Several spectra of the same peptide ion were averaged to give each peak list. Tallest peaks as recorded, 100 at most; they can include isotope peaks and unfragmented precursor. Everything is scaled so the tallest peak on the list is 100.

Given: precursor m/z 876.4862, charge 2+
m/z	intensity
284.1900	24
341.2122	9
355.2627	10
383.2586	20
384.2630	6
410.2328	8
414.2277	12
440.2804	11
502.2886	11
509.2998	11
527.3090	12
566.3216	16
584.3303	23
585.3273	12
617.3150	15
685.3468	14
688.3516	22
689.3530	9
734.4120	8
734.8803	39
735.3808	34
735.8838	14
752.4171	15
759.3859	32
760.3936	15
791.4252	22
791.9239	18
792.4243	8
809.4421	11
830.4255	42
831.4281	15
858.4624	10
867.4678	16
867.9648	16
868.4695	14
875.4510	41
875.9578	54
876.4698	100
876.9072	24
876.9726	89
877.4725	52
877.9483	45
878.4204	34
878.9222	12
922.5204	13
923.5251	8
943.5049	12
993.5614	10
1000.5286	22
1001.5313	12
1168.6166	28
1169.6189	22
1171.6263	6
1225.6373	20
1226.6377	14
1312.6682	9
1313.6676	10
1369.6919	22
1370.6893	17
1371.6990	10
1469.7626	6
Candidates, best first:
  VAIVGSGPAGLAAADQLNK: 99%
Mods: none
Formula: C76H130N22O25
Calculated mass: 1750.9577 Da
Intensity explained: 81%
Backbone bonds with an ion: 13 of 18
Order not shown by the fragments: V1-A2, P8-A9, Q16-K19
What each peak is:
ion	m/z
parent²⁺	876.4698
parent²⁺ 13C	876.9726
parent²⁺ 13C2	877.4725
y_8	830.4255
y_16²⁺	734.8803
y_16²⁺ 13C	735.3808
y_7	759.3859
y_12	1168.6166
b_3	284.1900
b_7	584.3303
y_10	1000.5286
y_12 13C	1169.6189
y_6	688.3516
y_15	1369.6919
y_17²⁺	791.4252
b_4	383.2586
y_13	1225.6373
y_17²⁺ 13C	791.9239
y_15 13C	1370.6893
parent-H2O²⁺ 13C	867.9648
parent-H2O²⁺	867.4678
b_7-H2O	566.3216
y_7 13C	760.3936
b_9	752.4171
y_5	617.3150
y_8 13C	831.4281
y_16²⁺ 13C2	735.8838
parent-H2O²⁺ 13C2	868.4695
y_15²⁺	685.3468
y_13 13C	1226.6377
b_11	922.5204
y_10 13C	1001.5313
b_7 13C	585.3273
y_9	943.5049
b_6	527.3090
b_5	440.2804
b_6-H2O	509.2998
y_4	502.2886
b_10	809.4421
y_15 13C2	1371.6990
y_14 13C	1313.6676
b_12	993.5614
a_4	355.2627
y_14	1312.6682
internal AIVG	341.2122
y_6 13C	689.3530
internal PAGLA	410.2328
y_17²⁺ 13C2	792.4243
b_11 13C	923.5251
b_9-H2O	734.4120
b_4 13C	384.2630

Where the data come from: Sample: Zea mays. Fragmented using CID.